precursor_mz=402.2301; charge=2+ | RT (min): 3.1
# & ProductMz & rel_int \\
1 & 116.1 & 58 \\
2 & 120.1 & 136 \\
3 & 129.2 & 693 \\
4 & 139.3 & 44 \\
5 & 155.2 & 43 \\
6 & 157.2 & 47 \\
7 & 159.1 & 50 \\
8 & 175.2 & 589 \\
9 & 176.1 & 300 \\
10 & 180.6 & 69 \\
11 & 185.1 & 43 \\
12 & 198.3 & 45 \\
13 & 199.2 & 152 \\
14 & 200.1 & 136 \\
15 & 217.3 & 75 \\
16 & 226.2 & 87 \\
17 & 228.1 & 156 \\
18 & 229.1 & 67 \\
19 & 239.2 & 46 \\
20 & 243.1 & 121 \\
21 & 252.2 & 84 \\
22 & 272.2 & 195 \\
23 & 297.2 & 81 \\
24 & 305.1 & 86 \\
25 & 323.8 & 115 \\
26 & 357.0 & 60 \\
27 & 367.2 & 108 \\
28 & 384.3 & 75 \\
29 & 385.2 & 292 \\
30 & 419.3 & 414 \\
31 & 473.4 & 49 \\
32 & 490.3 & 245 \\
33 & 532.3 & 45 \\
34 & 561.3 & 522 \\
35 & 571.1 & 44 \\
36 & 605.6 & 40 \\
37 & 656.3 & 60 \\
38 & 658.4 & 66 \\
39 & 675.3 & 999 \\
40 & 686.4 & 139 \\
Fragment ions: 175.2 y1 +R, 419.3 y3 +PF, 490.3 y4 +A, 561.3 y5 +A, 675.3 y6 +N, 243.1 b2 +KN, 385.2 b4 +AA, 157.2 y1-H2O, 305.1 y2-NH3, 658.4 y6-NH3, 226.2 b2-NH3, 297.2 b3-NH3, 367.2 b4-H2O, 120.1 imm F
Best candidate: KNAAPFR (99%)
Modifications: none; Monoisotopic mass: 802.4450 Da; Cleavages seen: 5 of 6; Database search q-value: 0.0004

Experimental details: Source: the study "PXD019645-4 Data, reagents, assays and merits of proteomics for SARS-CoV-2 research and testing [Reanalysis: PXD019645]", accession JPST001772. Digestion enzyme: trypsin. Instrument used: Orbitrap Fusion Lumos. Low-resolution MS/MS; allow 0.5 m/z on fragment masses.